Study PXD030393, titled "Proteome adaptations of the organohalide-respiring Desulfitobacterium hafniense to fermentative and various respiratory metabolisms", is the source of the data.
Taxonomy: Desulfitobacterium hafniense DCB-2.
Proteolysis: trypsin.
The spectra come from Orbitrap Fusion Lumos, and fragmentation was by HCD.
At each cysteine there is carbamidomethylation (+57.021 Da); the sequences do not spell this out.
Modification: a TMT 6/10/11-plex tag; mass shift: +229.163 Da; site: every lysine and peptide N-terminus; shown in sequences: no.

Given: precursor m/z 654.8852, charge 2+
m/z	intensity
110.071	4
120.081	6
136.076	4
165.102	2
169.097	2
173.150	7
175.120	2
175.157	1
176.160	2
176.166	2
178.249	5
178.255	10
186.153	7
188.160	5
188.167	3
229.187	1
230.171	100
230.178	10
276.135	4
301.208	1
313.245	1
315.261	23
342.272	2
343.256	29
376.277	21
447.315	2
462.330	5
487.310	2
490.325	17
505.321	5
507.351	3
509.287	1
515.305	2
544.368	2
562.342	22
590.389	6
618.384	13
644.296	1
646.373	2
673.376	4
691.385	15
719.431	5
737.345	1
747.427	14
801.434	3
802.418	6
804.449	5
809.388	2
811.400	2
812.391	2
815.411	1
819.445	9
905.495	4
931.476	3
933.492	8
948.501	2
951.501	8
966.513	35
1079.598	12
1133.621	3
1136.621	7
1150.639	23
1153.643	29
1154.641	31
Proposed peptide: IFQEGEK (99%)
Chemical formula: C54[13C]8H99N11[15N]2O17 | Precursor mass error: +5.2 ppm | Bonds covered: 6 of 6 | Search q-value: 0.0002 | Protein: FMN-binding domain protein (Dhaf_0025, B8FXY9) | Residues: 310-316 | Species: Desulfitobacterium hafniense | Observed mass: 1307.756 Da | Order taken from the database: none
Fragment matches: 120.081 imm F, 230.171 intact tag, 276.135 internal FQ, 315.261 a1, 343.256 b1, 376.277 y1, 462.330 a2, 487.310 y2-H2O, 490.325 b2, 505.321 y2, 562.342 y3, 590.389 a3, 618.384 b3, 646.373 p-NH3++, 673.376 y4-H2O, 691.385 y4, 719.431 a4, 747.427 b4, 801.434 y5-H2O, 802.418 y5-NH3, 804.449 b5, 819.445 y5, 905.495 a6, 933.492 b6, 948.501 y6-H2O, 966.513 y6